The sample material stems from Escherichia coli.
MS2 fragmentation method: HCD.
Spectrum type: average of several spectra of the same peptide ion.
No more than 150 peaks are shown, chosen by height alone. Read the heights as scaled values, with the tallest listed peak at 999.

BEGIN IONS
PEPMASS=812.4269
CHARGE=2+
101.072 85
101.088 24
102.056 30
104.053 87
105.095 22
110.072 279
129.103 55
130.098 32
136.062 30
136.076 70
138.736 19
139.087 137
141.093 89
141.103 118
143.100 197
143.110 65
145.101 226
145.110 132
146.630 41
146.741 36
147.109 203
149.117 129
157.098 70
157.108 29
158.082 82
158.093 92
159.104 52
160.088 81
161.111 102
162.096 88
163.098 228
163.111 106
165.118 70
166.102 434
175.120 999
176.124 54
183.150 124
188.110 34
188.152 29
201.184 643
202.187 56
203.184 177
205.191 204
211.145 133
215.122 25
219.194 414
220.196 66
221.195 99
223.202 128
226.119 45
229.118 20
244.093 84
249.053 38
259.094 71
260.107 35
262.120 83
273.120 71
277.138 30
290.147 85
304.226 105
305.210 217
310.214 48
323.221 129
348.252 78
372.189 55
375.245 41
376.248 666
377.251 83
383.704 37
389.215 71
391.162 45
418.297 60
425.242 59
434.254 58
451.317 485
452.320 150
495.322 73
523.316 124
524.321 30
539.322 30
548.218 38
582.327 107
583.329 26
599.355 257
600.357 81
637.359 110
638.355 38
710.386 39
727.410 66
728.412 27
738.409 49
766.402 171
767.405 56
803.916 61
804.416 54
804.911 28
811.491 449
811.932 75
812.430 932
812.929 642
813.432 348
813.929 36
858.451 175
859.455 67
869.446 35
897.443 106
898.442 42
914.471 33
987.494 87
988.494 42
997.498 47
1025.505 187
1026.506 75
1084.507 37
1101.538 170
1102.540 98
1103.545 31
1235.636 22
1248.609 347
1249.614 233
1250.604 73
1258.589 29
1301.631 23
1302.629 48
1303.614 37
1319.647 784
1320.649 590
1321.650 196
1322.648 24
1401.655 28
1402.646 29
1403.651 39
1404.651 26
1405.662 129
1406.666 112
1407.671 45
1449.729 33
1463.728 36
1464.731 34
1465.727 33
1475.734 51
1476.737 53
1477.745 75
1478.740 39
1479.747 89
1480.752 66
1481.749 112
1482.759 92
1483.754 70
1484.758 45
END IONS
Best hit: [iTRAQ8plex]-AFNEMQPIVDR
Probability: 99%
Calculated monoisotopic mass: 1622.8393 Da | Intensity explained: 44% | Bond coverage: 9 of 10 | From protein: Small ribosomal subunit protein bS20 (rpsT, P0A7U7) | Taxon: Escherichia coli | Stretches of unproven order: P7-I8
Assigned peaks:
mz,ion
101.072,Imm-Q
102.056,Imm-E
104.053,Imm-M
157.108,y1-H2O+
158.093,y1-NH3+
175.120,y1+
176.124,y1+ 13C
273.120,y2-NH3+
290.147,y2+
305.210,intact tag
310.214,int. PIV
348.252,a1+
372.189,y3-NH3+
376.248,b1+
377.251,b1+ 13C
389.215,y3+
391.162,int. FNE
425.242,int. PIVD
495.322,a2+
523.316,b2+
524.321,b2+ 13C
582.327,y5-NH3+
583.329,y5-NH3+ 13C
599.355,y5+
600.357,y5+ 13C
637.359,b3+
638.355,b3+ 13C
710.386,y6-NH3+
727.410,y6+
728.412,y6+ 13C
738.409,a4+
766.402,b4+
767.405,b4+ 13C
803.916,prec-NH3++
804.416,prec-NH3++ 13C
804.911,prec-NH3++ 13C2
812.430,prec++
812.929,prec++ 13C
813.432,prec++ 13C2
813.929,prec++ 13C3
858.451,y7+
859.455,y7+ 13C
869.446,a5+
897.443,b5+
898.442,b5+ 13C
987.494,y8+
988.494,y8+ 13C
997.498,a6+
1025.505,b6+
1026.506,b6+ 13C
1084.507,y9-NH3+
1101.538,y9+
1102.540,y9+ 13C
1103.545,y9+ 13C2
1235.636,b8+
1248.609,y10+
1249.614,y10+ 13C
1250.604,y10+ 13C2
1449.729,b10+